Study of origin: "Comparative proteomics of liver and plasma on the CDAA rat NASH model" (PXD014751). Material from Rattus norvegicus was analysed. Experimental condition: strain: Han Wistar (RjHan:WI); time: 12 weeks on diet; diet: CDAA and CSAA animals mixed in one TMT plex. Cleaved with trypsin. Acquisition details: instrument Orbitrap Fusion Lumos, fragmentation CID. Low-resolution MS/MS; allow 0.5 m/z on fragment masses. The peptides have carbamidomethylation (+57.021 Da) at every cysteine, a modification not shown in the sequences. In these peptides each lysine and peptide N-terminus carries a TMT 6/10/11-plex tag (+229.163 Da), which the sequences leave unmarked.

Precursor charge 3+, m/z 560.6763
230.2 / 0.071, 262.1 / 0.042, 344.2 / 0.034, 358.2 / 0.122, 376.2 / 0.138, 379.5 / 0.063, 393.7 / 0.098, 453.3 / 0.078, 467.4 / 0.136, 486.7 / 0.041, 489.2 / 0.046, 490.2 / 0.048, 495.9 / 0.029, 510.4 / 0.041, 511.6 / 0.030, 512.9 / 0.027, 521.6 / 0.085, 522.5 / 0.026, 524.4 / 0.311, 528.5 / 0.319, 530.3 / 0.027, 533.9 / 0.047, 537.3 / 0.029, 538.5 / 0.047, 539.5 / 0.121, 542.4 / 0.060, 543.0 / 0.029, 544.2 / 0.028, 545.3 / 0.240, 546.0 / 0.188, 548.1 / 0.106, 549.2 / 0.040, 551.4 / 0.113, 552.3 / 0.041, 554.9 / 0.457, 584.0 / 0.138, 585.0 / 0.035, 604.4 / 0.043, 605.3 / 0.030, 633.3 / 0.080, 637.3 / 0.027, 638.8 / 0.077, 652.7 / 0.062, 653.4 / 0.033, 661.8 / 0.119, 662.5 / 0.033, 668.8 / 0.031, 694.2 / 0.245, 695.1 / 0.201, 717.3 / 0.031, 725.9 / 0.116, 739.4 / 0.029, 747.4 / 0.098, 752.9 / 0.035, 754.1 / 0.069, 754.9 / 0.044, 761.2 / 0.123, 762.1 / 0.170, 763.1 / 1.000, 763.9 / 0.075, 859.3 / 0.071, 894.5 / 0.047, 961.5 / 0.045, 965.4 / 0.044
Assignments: y1 at 376.2; y3 at 633.3; y4 at 747.4; y5 at 894.5; y6 at 965.4; y7^2 at 661.8; b3^2 at 393.7; b4^2 at 467.4; b5^2 at 524.4; y2-17 at 545.3; precursor-18^3 at 554.9
Sequence: QKAFNAWK
Confidence: firm
Modifications: only the fixed ones
Molecular formula: C71[13C]12H129N16[15N]3O17
Calculated monoisotopic mass: 1679.0127 Da
Cleavages seen: 6 of 7
Taxon: Rattus norvegicus
Observed mass: 1679.007 Da
Residues whose order the peaks leave open: A6-W7